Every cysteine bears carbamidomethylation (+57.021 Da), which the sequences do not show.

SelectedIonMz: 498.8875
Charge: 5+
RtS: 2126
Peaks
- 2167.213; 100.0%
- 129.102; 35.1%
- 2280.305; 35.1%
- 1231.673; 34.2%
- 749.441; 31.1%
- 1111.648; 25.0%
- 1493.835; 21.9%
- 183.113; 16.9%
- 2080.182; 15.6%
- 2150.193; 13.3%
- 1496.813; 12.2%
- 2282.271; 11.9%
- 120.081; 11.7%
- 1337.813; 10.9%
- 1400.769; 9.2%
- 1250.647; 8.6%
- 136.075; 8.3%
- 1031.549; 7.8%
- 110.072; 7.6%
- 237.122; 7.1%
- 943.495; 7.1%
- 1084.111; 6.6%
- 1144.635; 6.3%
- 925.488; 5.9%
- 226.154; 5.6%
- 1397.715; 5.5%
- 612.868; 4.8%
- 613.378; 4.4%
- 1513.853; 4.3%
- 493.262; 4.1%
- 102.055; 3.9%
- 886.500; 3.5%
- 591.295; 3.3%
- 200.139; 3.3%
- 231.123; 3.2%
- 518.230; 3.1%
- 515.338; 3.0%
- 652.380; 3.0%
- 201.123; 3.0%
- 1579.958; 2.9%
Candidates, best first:
1. [Gln->pyro-Glu]-QVLSTRNENKLLPKHPHLVRQ, 0.99
PTMs: cyclisation to pyroglutamate on the N-terminus
Molecular formula: C110H184N36O30
Calculated mass: 2489.3979 Da
Error: +1.3 ppm
Matched intensity: 57%
Bonds covered: 10 of 20
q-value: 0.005
From protein: Desmoglein-2 (DSG2, Q14126)
Residues the ladder does not order: Q1-V2, T5-E8, N9-K10, P13-K14, H17-Q21
Marked peaks: {"imm E": 102.055, "imm H": 110.072, "a2": 183.113, "internal-LS": 201.123, "internal-PK": 226.154, "y10++": 612.868, "y5": 652.380, "y6": 749.441, "y7": 886.500, "y18++": 1084.111, "y9": 1111.648, "y11": 1337.813, "y13": 1579.958, "y17": 2080.182, "y18-NH3": 2150.193, "y18": 2167.213, "y19": 2280.305}

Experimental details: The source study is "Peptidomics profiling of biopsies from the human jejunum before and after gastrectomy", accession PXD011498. The specimen is from Homo sapiens. Sample details: material: jejunum biopsy tissue; extract: peptides, guanidine HCl homogenate, acetonitrile precipitation, HLB solid phase extraction, reduced and alkylated. No enzymatic digestion preceded the measurement of these peptides. Instrument for these spectra: Q Exactive.